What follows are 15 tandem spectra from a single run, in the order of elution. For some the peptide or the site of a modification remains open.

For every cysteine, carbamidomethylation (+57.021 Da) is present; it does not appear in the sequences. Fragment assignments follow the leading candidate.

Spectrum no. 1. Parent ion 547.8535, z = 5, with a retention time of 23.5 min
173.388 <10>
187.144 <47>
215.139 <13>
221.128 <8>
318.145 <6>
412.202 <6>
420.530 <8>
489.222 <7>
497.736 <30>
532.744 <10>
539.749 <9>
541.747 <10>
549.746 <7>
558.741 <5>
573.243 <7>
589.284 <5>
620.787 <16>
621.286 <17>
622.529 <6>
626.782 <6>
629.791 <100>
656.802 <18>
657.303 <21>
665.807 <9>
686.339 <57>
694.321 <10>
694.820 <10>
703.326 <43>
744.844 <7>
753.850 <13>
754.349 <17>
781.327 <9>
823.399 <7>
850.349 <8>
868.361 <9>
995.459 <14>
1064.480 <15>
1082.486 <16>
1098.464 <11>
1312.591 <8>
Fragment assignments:
589.28 → y4
686.34 → y5
823.40 → y6
412.20 → y6++
497.74 → y8++
629.79 → y10++
703.33 → y11++
753.85 → y12++
215.14 → b2
995.46 → b9
1082.49 → b10
541.75 → b10++
665.81 → b12++
539.75 → y9-NH3++
620.79 → y10-H2O++
694.32 → y11-H2O++
744.84 → y12-H2O++
489.22 → b9-H2O++
1064.48 → b10-H2O
532.74 → b10-H2O++
1312.59 → b12-H2O
656.80 → b12-H2O++
187.14 → a2
621.29 → y10-H2O++ isotope
657.30 → b12-H2O++ isotope
694.82 → y11-H2O++ isotope
754.35 → y12++ isotope
Putative IDs:
1) TINNAHNTESFTFYTGNHPHNYR (confidence 90%)
Modified residues: none
Termini: one end was not made by the enzyme

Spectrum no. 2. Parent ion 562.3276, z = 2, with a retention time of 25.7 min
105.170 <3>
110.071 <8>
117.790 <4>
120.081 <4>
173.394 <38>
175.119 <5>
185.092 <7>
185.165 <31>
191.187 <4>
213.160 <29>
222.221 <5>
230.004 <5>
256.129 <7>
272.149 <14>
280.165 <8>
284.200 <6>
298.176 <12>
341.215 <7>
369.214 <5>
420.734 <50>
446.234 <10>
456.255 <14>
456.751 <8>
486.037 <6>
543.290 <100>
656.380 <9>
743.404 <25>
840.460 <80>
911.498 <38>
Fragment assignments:
175.12 → y1
446.23 → y4
543.29 → y5
272.15 → y5++
656.38 → y6
743.40 → y7
840.46 → y8
420.73 → y8++
911.50 → y9
456.26 → y9++
213.16 → b2
284.20 → b3
185.17 → a2
185.09 → int PS
256.13 → int APS
280.17 → int PSL-H2O
298.18 → int PSL
369.21 → int APSL
Putative IDs:
1) LVAPSLPPSSR (confidence 99%)
Modified residues: none
Termini: one end was not made by the enzyme

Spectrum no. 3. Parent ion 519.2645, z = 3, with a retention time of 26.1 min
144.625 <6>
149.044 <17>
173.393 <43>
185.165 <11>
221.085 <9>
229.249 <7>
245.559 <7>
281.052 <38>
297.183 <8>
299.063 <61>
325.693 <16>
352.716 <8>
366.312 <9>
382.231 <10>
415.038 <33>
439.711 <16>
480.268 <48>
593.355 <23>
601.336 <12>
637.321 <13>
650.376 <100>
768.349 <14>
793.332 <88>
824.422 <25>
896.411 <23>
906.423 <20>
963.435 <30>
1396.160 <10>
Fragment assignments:
480.27 → y4
593.36 → y5
297.18 → y5++
650.38 → y6
325.69 → y6++
382.23 → y7++
793.33 → b7
906.42 → b8
963.44 → b9
Putative IDs:
1) FDRDMAGLGLARPH (confidence 90%)
Modified residues: none
Termini: one end was not made by the enzyme

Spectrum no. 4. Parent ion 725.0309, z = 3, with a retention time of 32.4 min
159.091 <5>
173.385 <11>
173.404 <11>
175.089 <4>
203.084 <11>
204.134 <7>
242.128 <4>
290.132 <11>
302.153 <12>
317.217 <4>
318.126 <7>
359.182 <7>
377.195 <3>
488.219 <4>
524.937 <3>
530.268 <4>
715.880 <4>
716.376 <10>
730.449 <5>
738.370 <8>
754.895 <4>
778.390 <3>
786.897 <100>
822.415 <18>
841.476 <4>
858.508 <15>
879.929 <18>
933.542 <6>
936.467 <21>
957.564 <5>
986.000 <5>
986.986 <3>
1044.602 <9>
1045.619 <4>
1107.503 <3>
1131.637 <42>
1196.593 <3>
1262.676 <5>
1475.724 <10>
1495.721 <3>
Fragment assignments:
377.20 → y2
1475.72 → y12
738.37 → y12++
786.90 → y13++
822.42 → y14++
879.93 → y15++
936.47 → y16++
986.00 → y17++
203.08 → b2
302.15 → b3
530.27 → b5
359.18 → y2-H2O
488.22 → y3-H2O
778.39 → y13-NH3++
175.09 → a2
159.09 → imm W
Putative IDs:
1) MAVLDAPPGMSVQ[+0.9840]QIKEW[+15.9949]R (confidence 60%)
2) MAVLDAPPGM[+15.9949]SVQ[+0.9840]QIKEWR (confidence 15%)
3) MAVLDAPPGM[+15.9949]SVQQ[+0.9840]IKEWR (confidence 5%)
4) MAVLDAPP[+15.9949]GMSVQ[+0.9840]QIKEWR (confidence 5%)
Too few site-determining ions to place the modification firmly.

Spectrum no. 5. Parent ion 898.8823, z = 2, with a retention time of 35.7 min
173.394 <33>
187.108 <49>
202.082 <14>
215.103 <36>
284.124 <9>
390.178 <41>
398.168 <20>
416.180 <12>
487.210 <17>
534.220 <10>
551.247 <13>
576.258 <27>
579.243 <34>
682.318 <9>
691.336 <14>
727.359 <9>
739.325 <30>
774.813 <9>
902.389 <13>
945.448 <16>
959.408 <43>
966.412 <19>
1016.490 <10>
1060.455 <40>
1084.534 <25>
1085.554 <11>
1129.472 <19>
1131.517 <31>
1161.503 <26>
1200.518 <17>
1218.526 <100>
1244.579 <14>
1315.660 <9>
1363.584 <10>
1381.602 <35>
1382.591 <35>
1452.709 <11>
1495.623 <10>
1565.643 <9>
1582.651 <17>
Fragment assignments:
390.18 → y3
576.26 → y4
739.33 → y5
902.39 → y6
959.41 → y7
1060.46 → y8
1161.50 → y9
1218.53 → y10
1381.60 → y11
1495.62 → y12
1582.65 → y13
215.10 → b2
416.18 → b4
579.24 → b5
1200.52 → y10-H2O
1363.58 → y11-H2O
1565.64 → y13-NH3
284.12 → b3-H2O
398.17 → b4-H2O
187.11 → a2
551.25 → a5
202.08 → int SN
487.21 → int YWH
Putative IDs:
1) DVSNYGTTGYYWHYA (confidence 99%)
Modified residues: none
Termini: one end was not made by the enzyme

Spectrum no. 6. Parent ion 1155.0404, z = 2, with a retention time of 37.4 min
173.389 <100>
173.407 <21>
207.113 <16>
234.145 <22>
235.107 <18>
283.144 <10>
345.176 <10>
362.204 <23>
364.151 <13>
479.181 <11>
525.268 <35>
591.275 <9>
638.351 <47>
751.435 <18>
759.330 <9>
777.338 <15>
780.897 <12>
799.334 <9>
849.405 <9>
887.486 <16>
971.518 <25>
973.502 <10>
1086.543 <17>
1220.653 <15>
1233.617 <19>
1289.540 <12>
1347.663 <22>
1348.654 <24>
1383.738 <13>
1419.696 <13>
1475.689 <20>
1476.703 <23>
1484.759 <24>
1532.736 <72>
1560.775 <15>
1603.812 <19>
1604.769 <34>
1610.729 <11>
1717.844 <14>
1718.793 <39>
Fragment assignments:
234.15 → y2
362.20 → y3
525.27 → y4
638.35 → y5
751.44 → y6
971.52 → y8
1086.54 → y9
1233.62 → y10
1347.66 → y11
1532.74 → y14
1718.79 → y16
235.11 → b2
364.15 → b3
591.28 → b5
777.34 → b7
345.18 → y3-NH3
759.33 → b7-H2O
207.11 → a2
Putative IDs:
1) AYENLN[+0.9840]AGGANFDGYILYQSK (confidence 35%)
2) AYENLNAGGAN[+0.9840]FDGYILYQSK (confidence 35%)
3) AYEN[+0.9840]LNAGGANFDGYILYQSK (confidence 15%)
4) anything else (confidence 15%)
Too few site-determining ions to place the modification firmly.

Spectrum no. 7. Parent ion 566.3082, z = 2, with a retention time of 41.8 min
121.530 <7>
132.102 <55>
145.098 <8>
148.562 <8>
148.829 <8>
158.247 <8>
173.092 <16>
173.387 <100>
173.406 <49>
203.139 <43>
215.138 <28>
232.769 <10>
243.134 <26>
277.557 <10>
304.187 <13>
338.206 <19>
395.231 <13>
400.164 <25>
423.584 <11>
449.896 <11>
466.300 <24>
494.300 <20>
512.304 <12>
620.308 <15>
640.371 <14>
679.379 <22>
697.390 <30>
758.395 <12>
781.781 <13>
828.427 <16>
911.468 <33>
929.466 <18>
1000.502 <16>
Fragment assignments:
132.10 → y1
203.14 → y2
304.19 → y3
620.31 → y6
243.13 → b2
512.30 → b5
640.37 → b6
697.39 → b7
828.43 → b8
929.47 → b9
1000.50 → b10
758.40 → y8-H2O
338.21 → b3-H2O
395.23 → b4-H2O
494.30 → b5-H2O
679.38 → b7-H2O
911.47 → b9-H2O
215.14 → a2
145.10 → int TA-CO
173.09 → int TA
Putative IDs:
1) ELLGVQGMTAL (confidence 99%)
Modified residues: none
Termini: one end was not made by the enzyme

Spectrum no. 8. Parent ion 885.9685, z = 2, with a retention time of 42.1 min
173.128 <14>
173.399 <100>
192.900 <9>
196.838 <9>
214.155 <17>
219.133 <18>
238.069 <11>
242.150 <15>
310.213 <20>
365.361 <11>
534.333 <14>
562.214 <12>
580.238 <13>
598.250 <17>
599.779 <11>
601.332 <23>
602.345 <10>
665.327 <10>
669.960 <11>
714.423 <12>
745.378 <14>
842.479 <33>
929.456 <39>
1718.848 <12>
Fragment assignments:
219.13 → y2
745.38 → y7
929.46 → y9
242.15 → b2
714.42 → b6
842.48 → b7
534.33 → b5-NH3
214.16 → a2
310.21 → int LPV
598.25 → int PSPDNS
601.33 → int PVIYQ
Putative IDs:
1) QLPVIYQPSPDNSISL (confidence 90%)
Modified residues: none
Termini: one end was not made by the enzyme

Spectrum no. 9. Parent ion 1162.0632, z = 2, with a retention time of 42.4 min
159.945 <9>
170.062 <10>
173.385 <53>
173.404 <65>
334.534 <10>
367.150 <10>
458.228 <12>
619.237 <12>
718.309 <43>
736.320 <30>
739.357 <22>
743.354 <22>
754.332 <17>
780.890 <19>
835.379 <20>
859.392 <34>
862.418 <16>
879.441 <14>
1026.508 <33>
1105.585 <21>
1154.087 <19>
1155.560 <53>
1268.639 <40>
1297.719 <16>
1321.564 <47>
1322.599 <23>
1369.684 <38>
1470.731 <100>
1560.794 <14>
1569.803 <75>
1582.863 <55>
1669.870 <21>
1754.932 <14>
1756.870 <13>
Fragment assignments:
739.36 → y6
1026.51 → y9
1155.56 → y10
1268.64 → y11
1369.68 → y12
1470.73 → y13
1569.80 → y14
754.33 → b7
736.32 → b7-H2O
835.38 → b8-H2O
458.23 → int SLQ[+0.9840]Q
Putative IDs:
1) SYTTDSVVTTLQ[+0.9840]SSLQ[+0.9840]QTAYK (confidence 55%)
2) SYTTDSVVTTLQ[+0.9840]SSLQQ[+0.9840]TAYK (confidence 35%)
Too few site-determining ions to place the modification firmly.

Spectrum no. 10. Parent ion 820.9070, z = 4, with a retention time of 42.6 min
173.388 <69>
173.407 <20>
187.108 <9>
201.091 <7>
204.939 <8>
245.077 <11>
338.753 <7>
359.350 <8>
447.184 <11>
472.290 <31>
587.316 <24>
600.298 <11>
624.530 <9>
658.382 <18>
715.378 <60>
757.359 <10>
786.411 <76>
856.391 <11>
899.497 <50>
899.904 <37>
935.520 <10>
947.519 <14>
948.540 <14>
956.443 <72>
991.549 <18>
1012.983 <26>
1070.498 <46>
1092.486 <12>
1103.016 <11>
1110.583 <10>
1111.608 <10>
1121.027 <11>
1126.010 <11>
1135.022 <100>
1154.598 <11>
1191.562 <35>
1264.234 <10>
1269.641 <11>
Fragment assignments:
472.29 → y4
587.32 → y5
715.38 → y6
786.41 → y7
899.50 → y8
187.11 → b2
899.90 → b17++
956.44 → b18++
1012.98 → b19++
1070.50 → b20++
1135.02 → b21++
1191.56 → b22++
1126.01 → b21-H2O++
245.08 → int DE
Putative IDs:
1) SVTEGHPDKM[+15.9949]ADQISDAILDEILAQDPISR (confidence 80%)
2) anything else (confidence 20%)

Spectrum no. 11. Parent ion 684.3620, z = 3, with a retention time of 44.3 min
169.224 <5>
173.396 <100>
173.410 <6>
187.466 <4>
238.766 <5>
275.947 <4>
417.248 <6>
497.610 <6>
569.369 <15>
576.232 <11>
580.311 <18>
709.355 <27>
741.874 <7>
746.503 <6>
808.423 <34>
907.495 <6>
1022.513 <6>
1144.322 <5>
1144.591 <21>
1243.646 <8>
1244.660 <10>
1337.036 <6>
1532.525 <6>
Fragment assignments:
417.25 → y3
580.31 → y4
709.36 → y5
808.42 → y6
907.50 → y7
1022.51 → y8
569.37 → b5
1144.59 → b10
576.23 → int PFSED
Putative IDs:
1) KLDIVPFSEDVVEYLER (confidence 90%)
Modified residues: none
Termini: one end was not made by the enzyme

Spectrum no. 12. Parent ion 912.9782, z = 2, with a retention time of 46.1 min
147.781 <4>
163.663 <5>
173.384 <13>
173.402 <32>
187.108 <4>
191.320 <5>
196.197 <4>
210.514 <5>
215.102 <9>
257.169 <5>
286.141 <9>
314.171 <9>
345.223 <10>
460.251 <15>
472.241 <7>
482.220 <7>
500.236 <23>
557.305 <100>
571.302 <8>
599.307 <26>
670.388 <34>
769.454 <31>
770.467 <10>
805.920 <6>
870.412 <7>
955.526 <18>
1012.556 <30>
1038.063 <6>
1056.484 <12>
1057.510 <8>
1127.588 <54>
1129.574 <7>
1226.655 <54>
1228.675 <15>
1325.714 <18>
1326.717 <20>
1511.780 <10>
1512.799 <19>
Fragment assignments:
345.22 → y3
460.25 → y4
557.31 → y5
670.39 → y6
769.45 → y7
955.53 → y8
1012.56 → y9
1127.59 → y10
1226.66 → y11
1325.71 → y12
1511.78 → y14
805.92 → y15++
215.10 → b2
314.17 → b3
500.24 → b5
599.31 → b6
870.41 → b9
1056.48 → b10
482.22 → b5-H2O
187.11 → a2
472.24 → a5
286.14 → int VGE
1326.72 → y12 isotope
Putative IDs:
1) DVVGEVVDGWVLPN[+0.9840]GLR (confidence 98%)
Modified residues: deamidation on N14

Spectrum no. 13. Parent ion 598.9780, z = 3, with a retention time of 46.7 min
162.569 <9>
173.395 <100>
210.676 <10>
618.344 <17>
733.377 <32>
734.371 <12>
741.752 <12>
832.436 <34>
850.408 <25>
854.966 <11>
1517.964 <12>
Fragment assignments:
618.34 → y6
733.38 → y7
832.44 → y8
850.41 → b7
Putative IDs:
1) EMIYELAIVDLTDAAK (confidence 90%)
Modified residues: none
Termini: one end was not made by the enzyme

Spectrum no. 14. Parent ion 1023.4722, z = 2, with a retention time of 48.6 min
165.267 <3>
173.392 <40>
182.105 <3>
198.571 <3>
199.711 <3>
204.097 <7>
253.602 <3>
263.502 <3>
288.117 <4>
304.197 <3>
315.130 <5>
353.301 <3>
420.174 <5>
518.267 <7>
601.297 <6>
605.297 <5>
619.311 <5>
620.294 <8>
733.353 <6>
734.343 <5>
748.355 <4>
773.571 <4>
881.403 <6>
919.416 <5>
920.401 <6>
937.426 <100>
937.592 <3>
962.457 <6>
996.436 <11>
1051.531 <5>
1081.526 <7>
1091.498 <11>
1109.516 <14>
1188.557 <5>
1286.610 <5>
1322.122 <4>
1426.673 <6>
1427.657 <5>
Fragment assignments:
204.10 → y2
420.17 → y4
620.29 → y6
937.43 → y9
1427.66 → y13
288.12 → b3
619.31 → b6
881.40 → b8
996.44 → b9
1109.52 → b10
1426.67 → b13
315.13 → y3-H2O
919.42 → y9-H2O
920.40 → y9-NH3
601.30 → b6-H2O
748.36 → b7-H2O
1091.50 → b10-H2O
1188.56 → b11-H2O
1081.53 → a10
518.27 → int PGYSL
605.30 → int PGYSLS
Putative IDs:
1) TEGLFAFDDIPGYSLSQ[+0.9840]GQ (confidence 85%)
2) anything else (confidence 15%)
Modified residues: deamidation on Q17

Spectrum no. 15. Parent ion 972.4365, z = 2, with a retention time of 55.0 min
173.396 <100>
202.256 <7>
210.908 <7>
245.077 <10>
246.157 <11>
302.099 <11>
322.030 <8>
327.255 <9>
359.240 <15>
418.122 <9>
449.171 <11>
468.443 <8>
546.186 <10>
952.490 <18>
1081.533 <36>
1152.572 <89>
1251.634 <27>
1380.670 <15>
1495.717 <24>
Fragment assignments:
246.16 → y2
359.24 → y3
952.49 → y7
1081.53 → y8
1152.57 → y9
1251.63 → y10
1380.67 → y11
1495.72 → y12
245.08 → b2
302.10 → b3
449.17 → b4
546.19 → b5-H2O
Putative IDs:
1) DEGFDEVAEW[+31.9898]FEVLAR (confidence 85%)
2) anything else (confidence 15%)
Modified residues: dioxidation on W10

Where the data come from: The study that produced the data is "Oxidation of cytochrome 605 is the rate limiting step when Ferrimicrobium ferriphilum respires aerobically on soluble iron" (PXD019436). Source species: Ferrimicrobium acidiphilum DSM 19497. Recorded for this sample: run type: fraction series; strain: DSM 19497; material: cells; fraction: basic reverse phase fraction 10. The protease used was trypsin. Spectra were acquired by HCD fragmentation; the instrument was Orbitrap Fusion.